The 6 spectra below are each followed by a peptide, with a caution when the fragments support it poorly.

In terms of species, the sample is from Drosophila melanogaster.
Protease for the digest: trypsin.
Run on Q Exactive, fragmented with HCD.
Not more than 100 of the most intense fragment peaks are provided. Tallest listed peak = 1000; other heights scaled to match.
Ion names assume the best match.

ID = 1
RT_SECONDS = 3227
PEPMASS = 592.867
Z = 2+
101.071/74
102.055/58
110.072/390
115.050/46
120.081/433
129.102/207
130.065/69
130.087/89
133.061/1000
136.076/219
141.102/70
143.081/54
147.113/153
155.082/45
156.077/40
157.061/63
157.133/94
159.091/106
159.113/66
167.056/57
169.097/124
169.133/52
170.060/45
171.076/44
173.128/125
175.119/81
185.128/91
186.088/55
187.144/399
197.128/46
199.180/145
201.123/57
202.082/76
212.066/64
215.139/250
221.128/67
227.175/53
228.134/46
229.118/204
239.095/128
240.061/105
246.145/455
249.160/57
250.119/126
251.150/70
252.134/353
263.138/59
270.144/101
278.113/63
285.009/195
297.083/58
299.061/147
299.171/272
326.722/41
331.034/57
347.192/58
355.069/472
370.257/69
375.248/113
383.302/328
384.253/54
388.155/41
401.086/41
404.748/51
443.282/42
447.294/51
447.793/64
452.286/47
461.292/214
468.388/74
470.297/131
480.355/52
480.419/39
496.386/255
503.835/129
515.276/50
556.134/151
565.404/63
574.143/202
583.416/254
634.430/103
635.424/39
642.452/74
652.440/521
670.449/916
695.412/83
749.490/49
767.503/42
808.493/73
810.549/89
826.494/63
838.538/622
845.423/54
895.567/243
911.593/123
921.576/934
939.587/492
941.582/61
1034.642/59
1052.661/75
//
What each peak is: none
Match: no peptide assigned

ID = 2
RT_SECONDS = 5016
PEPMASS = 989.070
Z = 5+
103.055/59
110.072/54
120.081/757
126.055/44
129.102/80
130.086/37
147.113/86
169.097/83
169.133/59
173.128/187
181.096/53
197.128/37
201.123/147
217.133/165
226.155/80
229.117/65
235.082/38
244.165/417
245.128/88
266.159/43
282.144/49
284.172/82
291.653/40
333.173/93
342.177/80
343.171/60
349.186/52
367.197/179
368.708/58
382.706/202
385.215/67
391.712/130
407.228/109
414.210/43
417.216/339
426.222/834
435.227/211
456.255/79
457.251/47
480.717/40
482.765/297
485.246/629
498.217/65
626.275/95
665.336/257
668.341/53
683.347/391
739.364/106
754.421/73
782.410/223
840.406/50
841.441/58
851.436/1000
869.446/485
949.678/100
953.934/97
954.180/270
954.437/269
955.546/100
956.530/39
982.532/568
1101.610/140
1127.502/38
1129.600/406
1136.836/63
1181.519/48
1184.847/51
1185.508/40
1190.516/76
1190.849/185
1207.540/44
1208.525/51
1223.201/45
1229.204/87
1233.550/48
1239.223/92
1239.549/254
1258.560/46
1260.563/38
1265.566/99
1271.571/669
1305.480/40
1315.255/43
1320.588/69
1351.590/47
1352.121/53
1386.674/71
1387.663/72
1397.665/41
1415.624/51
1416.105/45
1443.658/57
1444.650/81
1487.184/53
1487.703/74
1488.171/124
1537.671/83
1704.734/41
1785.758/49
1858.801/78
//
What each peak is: none
Match: no reliable match

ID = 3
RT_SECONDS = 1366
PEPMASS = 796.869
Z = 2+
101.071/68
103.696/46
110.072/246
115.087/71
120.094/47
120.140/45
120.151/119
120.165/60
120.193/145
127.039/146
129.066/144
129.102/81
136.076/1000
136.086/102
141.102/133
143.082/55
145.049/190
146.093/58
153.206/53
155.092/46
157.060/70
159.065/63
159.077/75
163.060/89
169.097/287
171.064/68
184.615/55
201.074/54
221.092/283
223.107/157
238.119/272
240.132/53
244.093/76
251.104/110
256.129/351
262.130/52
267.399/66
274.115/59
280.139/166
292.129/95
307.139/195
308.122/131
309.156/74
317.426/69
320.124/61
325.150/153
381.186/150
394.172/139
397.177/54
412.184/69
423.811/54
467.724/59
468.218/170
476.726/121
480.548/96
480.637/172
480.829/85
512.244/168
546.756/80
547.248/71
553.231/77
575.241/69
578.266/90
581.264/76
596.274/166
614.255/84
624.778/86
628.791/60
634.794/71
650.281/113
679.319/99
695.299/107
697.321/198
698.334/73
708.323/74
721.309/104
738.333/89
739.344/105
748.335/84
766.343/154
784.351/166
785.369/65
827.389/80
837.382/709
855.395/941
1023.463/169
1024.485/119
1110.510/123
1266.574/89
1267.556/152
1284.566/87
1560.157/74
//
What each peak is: none
Match: no peptide assigned

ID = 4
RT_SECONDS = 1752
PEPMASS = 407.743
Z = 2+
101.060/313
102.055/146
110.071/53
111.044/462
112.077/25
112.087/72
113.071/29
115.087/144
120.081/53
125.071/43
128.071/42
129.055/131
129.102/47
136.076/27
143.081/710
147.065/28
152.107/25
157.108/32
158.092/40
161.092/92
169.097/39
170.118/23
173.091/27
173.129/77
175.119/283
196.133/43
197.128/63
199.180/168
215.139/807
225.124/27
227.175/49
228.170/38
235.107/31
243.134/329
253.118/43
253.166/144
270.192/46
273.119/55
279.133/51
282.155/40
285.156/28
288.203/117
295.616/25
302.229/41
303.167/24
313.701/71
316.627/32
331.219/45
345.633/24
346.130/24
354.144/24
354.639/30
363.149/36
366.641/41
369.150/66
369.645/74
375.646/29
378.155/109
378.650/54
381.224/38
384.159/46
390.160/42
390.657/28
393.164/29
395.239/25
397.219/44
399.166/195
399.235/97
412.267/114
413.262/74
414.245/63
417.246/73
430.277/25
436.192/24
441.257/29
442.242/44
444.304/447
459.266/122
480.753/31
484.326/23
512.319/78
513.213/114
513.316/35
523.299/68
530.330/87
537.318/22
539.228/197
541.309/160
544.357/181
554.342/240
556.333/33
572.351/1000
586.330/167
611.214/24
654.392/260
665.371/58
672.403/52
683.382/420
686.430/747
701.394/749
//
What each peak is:
* 175.119 = y1
* 459.266 = y4
* 572.351 = y5
* 701.394 = y6
* 243.134 = b2
* 157.108 = y1-H2O
* 158.092 = y1-NH3
* 441.257 = y4-H2O
* 442.242 = y4-NH3
* 683.382 = y6-H2O
* 225.124 = b2-H2O
* 215.139 = a2
* 285.156 = internal VAN
* 102.055 = immonium E
* 112.087 = immonium R-NH3
Match: LELVANR (50%); none of these (50%)

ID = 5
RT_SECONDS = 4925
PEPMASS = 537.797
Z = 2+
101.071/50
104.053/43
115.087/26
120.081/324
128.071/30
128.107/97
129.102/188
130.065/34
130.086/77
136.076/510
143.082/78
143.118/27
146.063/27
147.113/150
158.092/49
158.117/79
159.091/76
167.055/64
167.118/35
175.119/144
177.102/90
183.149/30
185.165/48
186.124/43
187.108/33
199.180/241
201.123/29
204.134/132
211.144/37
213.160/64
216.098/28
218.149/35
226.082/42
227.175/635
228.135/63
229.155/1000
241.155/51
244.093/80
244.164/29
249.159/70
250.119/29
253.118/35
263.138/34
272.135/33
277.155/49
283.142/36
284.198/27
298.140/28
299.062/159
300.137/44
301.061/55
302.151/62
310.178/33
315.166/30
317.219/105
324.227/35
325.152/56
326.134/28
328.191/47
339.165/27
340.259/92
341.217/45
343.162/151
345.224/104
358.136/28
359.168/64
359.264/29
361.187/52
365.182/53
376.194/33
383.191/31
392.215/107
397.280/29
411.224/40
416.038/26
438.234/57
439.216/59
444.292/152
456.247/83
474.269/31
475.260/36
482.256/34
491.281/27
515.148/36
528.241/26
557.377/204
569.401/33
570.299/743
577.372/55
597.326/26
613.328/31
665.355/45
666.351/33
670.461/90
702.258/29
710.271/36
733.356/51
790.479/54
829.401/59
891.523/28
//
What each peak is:
* 229.155 = y2
* 392.215 = y3
* 244.093 = b2
* 343.162 = b3
* 456.247 = b4
* 211.144 = y2-H2O
* 226.082 = b2-H2O
* 325.152 = b3-H2O
* 326.134 = b3-NH3
* 438.234 = b4-H2O
* 439.216 = b4-NH3
* 665.355 = b6-H2O
* 666.351 = b6-NH3
* 829.401 = b7-NH3
* 101.071 = a1
* 216.098 = a2
* 315.166 = a3
* 341.217 = internal LIN
* 136.076 = immonium Y
Match: QDVLINYPL (75%); none of these (25%)

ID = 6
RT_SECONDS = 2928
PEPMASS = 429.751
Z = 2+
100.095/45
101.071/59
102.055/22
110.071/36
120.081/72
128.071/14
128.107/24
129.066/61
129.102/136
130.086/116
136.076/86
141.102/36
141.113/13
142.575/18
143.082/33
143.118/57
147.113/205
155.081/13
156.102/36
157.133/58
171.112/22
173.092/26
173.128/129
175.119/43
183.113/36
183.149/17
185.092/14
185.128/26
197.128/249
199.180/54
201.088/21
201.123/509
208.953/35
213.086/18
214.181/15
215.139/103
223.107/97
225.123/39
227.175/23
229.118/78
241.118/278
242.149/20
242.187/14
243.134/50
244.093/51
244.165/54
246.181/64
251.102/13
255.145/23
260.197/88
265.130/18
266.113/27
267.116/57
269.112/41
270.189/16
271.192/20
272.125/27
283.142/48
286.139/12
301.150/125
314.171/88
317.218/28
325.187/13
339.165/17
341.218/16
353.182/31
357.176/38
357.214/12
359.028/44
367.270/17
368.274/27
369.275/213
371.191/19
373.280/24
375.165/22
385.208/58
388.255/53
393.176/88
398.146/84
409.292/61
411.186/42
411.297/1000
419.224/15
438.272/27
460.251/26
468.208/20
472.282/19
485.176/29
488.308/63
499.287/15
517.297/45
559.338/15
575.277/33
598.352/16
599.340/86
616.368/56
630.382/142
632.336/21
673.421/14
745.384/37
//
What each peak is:
* 147.113 = y1
* 246.181 = y2
* 317.218 = y3
* 388.255 = y4
* 517.297 = y5
* 630.382 = y6
* 229.118 = b2
* 129.102 = y1-H2O
* 130.086 = y1-NH3
* 499.287 = y5-H2O
* 201.123 = a2
* 102.055 = immonium E
Match: DILEAAVK (95%)
Probably co-isolated: EIQDILK, 2+, precursor 429.75. Ions: b2 243.134, y2 260.197, b3 371.191, y3 373.280, y4 488.308, y5 616.368